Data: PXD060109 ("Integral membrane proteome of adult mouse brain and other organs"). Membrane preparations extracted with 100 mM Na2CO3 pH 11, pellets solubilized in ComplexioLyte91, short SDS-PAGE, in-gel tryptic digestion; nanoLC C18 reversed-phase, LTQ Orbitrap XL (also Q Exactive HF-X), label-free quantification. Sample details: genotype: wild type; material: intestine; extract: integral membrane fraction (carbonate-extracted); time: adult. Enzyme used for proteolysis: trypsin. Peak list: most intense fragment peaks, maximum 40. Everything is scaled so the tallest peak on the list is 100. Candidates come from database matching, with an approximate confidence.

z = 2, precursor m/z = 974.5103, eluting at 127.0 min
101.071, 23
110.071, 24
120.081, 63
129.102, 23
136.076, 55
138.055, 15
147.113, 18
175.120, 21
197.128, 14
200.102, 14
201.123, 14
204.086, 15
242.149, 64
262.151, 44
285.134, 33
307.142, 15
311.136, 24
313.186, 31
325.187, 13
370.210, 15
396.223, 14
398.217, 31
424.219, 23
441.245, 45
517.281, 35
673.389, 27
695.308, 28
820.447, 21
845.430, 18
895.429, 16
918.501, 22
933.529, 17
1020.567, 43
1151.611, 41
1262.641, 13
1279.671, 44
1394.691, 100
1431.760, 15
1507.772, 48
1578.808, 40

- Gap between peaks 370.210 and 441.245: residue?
  The gap is 71.035, which matches alanine (A), residue mass 71.037.

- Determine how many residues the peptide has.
  Residue count: 17.

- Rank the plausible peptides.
  - GALQAIDQMSLFRPLC[Carbamidomethyl]K (prob. 99%)

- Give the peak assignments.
  y1 at 147.113 | y2 at 307.142 | y4 at 517.281 | y5 at 673.389 | y6 at 820.447 | y7 at 933.529 | y8 at 1020.567 | y9 at 1151.611 | y10 at 1279.671 | y11 at 1394.691 | y12 at 1507.772 | y13 at 1578.808 | b3 at 242.149 | b4 at 370.210 | b5 at 441.245 | b13 at 1431.760 | y1-H2O at 129.102 | y10-NH3 at 1262.641 | y14-NH3²⁺ at 845.430 | b5-NH3 at 424.219 | a2 at 101.071 | QA internal at 200.102 | SL internal at 201.123 | ALQ internal at 313.186 | imm. F at 120.081